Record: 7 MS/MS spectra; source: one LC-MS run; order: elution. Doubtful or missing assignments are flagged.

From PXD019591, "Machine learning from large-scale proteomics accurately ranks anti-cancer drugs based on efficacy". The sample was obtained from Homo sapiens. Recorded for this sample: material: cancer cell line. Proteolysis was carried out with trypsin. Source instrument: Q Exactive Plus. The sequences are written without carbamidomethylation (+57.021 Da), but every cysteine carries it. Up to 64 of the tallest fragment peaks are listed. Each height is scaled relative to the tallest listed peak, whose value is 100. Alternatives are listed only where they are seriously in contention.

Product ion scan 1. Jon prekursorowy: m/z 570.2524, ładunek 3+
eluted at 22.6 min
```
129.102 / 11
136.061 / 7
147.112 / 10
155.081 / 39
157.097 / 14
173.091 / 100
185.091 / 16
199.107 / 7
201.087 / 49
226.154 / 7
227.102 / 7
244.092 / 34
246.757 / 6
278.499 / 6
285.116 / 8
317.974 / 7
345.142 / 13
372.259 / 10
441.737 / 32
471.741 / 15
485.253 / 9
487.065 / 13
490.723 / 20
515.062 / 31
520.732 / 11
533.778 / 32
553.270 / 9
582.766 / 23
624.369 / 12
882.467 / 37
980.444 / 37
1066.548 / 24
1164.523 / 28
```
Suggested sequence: AEDGATPSPSNET(ph)PKK
Confidence in the match: 85%
Explained intensity: 76%; Taxon: Homo sapiens
Fragment annotation:
y1-H2O	129.102
y1	147.112
PS-CO internal	157.097
a2	173.091
PS internal	185.091
TP internal	199.107
b2	201.087
PK internal	226.154
NE internal	244.092
DGAT internal	345.142
y3	372.259
y8-H3PO4++	441.737
y9-H3PO4++	485.253
y8++	490.723
y10-H3PO4++	533.778
y4	553.270
y10++	582.766
y8-H3PO4	882.467
y8	980.444
y10-H3PO4	1066.548
y10	1164.523

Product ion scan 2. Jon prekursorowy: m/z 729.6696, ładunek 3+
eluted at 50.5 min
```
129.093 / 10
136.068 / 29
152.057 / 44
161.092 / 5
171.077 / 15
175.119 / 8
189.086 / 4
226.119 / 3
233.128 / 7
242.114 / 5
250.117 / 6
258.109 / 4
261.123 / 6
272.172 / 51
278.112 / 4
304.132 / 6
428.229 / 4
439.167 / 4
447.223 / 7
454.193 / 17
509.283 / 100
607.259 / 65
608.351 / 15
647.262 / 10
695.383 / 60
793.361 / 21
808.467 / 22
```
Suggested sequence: TSASEGNPYVSSTLSVPAS(ph)PR
Confidence in the match: 90%
Explained intensity: 77%; Taxon: Homo sapiens
Fragment annotation:
a2	161.092
b2-H2O	171.077
y1	175.119
b2	189.086
PY-CO internal	233.128
b3-H2O	242.114
PY internal	261.123
y2	272.172
y5++	304.132
y3	439.167
PYVS internal	447.223
y5-H3PO4	509.283
y5	607.259
y6-H3PO4	608.351
b7	647.262
y7-H3PO4	695.383
y7	793.361
y8-H3PO4	808.467

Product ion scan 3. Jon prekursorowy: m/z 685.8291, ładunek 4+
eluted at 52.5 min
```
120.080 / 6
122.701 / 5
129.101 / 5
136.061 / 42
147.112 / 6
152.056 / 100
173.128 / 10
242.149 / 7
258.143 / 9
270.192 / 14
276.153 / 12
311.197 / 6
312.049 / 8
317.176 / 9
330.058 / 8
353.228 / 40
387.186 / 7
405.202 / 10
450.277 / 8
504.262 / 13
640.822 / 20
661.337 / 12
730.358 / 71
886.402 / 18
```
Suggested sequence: RIT(ph)PLSLQTQGSSHET(ph)LNIVEEK
Confidence in the match: 25%
Other contenders: RIT(ph)PLSLQTQGSS(ph)HETLNIVEEK 25%; RIT(ph)PLS(ph)LQTQGSSHETLNIVEEK 25%; RIT(ph)PLSLQTQGS(ph)SHETLNIVEEK 10%
Taxon: Homo sapiens
Fragment annotation (best match):
y1-H2O	129.101
y1	147.112
LQ internal	242.149
y2-H2O	258.143
b2	270.192
y2	276.153
b3-H3PO4	353.228
y3-H2O	387.186
y3	405.202
b4-H3PO4	450.277
y4	504.262
y11-H3PO4++	640.822
b5	661.337
b6-H2O	730.358

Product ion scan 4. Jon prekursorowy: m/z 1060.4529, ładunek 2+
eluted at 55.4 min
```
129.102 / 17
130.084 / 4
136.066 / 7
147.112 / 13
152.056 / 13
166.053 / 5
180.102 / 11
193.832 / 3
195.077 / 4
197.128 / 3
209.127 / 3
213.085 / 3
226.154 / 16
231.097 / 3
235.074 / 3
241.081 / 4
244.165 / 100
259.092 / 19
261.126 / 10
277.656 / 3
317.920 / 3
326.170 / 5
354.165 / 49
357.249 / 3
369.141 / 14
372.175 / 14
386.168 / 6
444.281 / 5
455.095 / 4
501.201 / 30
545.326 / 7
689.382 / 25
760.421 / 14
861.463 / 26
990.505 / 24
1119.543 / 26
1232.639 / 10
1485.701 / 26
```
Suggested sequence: EELM(ox)SS(ph)DLEETAGSTSIPK
Confidence in the match: 55%
Other contenders: EELM(ox)S(ph)SDLEETAGSTSIPK 45%
Taxon: Homo sapiens
Fragment annotation (best match):
y1-H2O	129.102
y1-NH3	130.084
y1	147.112
y2-H2O	226.154
a2	231.097
M(ox)S internal	235.074
b2-H2O	241.081
y2	244.165
b2	259.092
LM(ox) internal	261.126
b3-H2O	354.165
y3	357.249
b3	372.175
y4	444.281
b4-H2O	501.201
y5	545.326
y7	689.382
y8	760.421
y9	861.463
y10	990.505
y11	1119.543
y12	1232.639

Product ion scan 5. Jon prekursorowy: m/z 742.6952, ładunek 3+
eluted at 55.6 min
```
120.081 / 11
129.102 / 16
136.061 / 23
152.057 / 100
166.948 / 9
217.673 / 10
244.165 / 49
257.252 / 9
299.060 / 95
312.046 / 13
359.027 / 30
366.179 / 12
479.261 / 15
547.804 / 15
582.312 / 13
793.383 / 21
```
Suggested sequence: IDHLSSSAPGS(ph)PPDLLESVPK
Confidence in the match: 30%
Other contenders: IDHLSSS(ph)APGSPPDLLESVPK 30%; IDHLSS(ph)SAPGSPPDLLESVPK 15%; IDHLS(ph)SSAPGSPPDLLESVPK 10%
Taxon: Homo sapiens
Fragment annotation (best match):
y1-H2O	129.102
y2	244.165
b3	366.179
b4	479.261
y10++	547.804
y11-H3PO4++	582.312
b8-H2O	793.383

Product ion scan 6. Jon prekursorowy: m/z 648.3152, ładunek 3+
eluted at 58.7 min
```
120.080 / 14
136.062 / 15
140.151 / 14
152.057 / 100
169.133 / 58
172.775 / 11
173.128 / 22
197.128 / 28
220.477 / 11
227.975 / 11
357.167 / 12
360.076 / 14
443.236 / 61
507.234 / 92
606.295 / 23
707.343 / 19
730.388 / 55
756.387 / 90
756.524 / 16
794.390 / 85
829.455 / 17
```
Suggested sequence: S(ph)LSSSLQAPVVSTVGM(ox)QR
Confidence in the match: 45%
Other contenders: SLSS(ph)SLQAPVVSTVGM(ox)QR 15%; SLSSS(ph)LQAPVVSTVGM(ox)QR 15%; SLS(ph)SSLQAPVVSTVGM(ox)QR 15%
Taxon: Homo sapiens
Fragment annotation (best match):
PV-CO internal	169.133
PV internal	197.128
y4-CH4SO	443.236
y4	507.234
y5	606.295
y6	707.343
y7-CH4SO	730.388
b8-H3PO4	756.387
y7	794.390
y8-CH4SO	829.455

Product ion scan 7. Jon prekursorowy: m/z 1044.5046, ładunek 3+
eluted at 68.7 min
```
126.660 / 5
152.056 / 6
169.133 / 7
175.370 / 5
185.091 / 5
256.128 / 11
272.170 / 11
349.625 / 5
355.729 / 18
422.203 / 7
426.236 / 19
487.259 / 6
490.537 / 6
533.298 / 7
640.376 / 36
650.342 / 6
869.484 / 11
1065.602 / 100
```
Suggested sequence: EIQS(ph)PLSSICDGSIALDAEPVTQPASLPR
Confidence in the match: 45%
Other contenders: EIQSPLSS(ph)ICDGSIALDAEPVTQPASLPR 5%; EIQSPLSSICDGS(ph)IALDAEPVTQPASLPR 5%
Fragment annotation (best match):
PAS internal	256.128
y2	272.170
y8-H2O++	426.236
y10++	533.298
y6	640.376
b6-H3PO4	650.342
y8	869.484
y10	1065.602